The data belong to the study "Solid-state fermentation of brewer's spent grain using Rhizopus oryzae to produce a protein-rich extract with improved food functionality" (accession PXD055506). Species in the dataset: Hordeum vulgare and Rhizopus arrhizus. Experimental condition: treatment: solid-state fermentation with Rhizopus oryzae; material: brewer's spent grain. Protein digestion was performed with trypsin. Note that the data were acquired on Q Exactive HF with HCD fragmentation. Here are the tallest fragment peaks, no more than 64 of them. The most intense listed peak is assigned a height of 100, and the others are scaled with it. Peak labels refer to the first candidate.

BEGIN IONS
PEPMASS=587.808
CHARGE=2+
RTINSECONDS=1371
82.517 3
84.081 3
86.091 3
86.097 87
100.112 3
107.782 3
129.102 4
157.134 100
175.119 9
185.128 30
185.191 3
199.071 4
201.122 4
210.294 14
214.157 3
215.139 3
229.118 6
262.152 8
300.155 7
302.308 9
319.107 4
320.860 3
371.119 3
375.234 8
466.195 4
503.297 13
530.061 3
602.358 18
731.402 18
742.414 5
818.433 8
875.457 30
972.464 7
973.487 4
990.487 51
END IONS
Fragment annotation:
86.097  imm(L/I)
157.134  a2
175.119  y1
185.128  b2
201.122  int. LS
229.118  int. LD
262.152  y2
300.155  b3
375.234  y3
503.297  y4
602.358  y5
731.402  y6
818.433  y7
875.457  y8
972.464  y9-18
990.487  y9
Top candidate: ALDGSEVQLSR
Posterior probability: 0.99
Calculated mass: 1173.5990 Da; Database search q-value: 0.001; Protein's organism: Rhizopus oryzae; Neutral mass: 1173.601 Da; Residues the ladder does not order: A1-L2